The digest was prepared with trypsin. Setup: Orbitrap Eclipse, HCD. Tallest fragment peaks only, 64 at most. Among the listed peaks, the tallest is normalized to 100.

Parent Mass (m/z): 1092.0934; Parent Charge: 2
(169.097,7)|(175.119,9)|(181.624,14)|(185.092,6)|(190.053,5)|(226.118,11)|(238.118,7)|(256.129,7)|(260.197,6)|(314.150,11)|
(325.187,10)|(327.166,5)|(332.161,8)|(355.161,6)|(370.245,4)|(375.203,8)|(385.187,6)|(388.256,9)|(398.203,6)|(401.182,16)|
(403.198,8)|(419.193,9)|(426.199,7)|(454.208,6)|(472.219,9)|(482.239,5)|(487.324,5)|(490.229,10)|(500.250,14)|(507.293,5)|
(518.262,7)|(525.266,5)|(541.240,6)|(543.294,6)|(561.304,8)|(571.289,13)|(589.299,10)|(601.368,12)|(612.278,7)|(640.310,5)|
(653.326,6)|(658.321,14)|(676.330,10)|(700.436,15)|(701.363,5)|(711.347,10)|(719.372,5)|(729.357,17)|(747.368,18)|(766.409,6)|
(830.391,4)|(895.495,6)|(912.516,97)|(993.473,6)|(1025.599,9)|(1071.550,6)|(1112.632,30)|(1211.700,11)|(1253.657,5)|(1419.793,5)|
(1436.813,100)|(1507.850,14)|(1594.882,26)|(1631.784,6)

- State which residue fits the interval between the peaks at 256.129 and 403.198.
  Measured gap 147.069 versus residue mass 147.068: a match to phenylalanine (F).

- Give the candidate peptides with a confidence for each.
  APSFSVSAPQVSIPDVNVQLK (confident, 99%)

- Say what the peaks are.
  b_2 169.097; internal PS 185.092; internal PQ 226.118; b_3-H2O 238.118; b_3 256.129; y_2 260.197; internal PSF-H2O 314.150; internal PQV 325.187; internal PSF 332.161; y_3-H2O 370.245; a_4 375.203; b_4-H2O 385.187; y_3 388.256; b_4 403.198; internal PSFS 419.193; internal PDVN 426.199; b_5-H2O 472.219; y_4 487.324; b_5 490.229; internal PSFSV 518.262; internal PDVNV 525.266; a_6 561.304; b_6-H2O 571.289; b_6 589.299; y_5 601.368; internal PDVNVQ 653.326; b_7-H2O 658.321; b_7 676.330; y_6 700.436; a_8 719.372; b_8-H2O 729.357; b_8 747.368; y_8-NH3 895.495; y_8 912.516; y_9 1025.599; b_11 1071.550; y_10 1112.632; y_11 1211.700; b_13-H2O 1253.657; y_13-NH3 1419.793; y_13 1436.813; y_14 1507.850; y_15 1594.882